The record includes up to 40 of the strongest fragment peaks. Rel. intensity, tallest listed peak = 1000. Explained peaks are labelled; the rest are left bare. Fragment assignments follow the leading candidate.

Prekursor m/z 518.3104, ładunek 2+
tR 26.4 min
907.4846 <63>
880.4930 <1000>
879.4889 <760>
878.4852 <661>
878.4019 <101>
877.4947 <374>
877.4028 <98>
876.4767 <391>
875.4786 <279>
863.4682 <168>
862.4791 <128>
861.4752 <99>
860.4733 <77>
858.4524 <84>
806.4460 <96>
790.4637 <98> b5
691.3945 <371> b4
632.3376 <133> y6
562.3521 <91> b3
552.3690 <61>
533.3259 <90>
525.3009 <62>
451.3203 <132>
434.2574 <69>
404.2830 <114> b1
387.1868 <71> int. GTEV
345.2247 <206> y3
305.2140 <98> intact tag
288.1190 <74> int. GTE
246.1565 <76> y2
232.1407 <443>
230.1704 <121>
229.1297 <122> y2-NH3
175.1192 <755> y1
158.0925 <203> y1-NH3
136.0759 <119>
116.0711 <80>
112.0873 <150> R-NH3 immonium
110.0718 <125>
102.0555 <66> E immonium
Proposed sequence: (+304.21)-VGTEVAR, near certain
PTMs: a TMTpro tag on the N-terminus
Matched intensity: 32%
Bond coverage: 5 of 6
Measured neutral mass: 1034.606 Da

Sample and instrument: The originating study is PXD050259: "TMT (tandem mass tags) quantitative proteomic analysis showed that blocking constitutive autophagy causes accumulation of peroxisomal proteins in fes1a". Derived from Arabidopsis thaliana. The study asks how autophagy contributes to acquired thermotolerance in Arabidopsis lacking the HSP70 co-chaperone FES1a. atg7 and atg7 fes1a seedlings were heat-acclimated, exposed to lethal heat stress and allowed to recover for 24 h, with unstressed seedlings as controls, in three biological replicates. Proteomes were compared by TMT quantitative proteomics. The enzyme used for digestion was trypsin. Data were collected with HCD fragmentation on Q Exactive HF.